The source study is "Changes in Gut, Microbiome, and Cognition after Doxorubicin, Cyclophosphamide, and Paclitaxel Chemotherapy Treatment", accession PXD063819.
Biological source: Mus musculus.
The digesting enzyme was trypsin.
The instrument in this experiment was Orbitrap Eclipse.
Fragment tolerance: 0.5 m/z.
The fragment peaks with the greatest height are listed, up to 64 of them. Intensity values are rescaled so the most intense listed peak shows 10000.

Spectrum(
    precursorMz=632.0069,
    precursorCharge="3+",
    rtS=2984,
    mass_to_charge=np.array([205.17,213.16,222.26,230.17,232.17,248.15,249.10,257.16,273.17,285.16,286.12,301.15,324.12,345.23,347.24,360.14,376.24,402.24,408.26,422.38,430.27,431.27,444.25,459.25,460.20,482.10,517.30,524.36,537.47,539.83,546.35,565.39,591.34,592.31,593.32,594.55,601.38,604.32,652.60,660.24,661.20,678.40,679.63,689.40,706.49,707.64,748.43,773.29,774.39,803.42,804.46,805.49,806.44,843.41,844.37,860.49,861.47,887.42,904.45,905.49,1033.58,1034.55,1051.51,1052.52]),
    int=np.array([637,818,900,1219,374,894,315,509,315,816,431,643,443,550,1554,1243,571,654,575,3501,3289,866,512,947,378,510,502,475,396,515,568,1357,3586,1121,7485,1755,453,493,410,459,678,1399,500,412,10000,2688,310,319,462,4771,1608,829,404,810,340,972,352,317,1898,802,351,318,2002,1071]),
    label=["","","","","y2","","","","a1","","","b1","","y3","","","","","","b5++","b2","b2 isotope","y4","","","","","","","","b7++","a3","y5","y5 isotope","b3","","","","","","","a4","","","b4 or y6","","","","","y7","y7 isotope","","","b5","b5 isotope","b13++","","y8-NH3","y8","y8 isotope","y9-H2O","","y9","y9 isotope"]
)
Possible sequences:
1. [TMT6plex]-AEYIHFTPDFVLGR (prob. 99%)
Modifications: a TMT 6/10/11-plex tag on the N-terminus
Molecular formula: C87[13C]4H133N20[15N]O23
Intensity explained: 66%
Cleavages seen: 11 of 13
Order taken from the database: I4-H5, P8-D9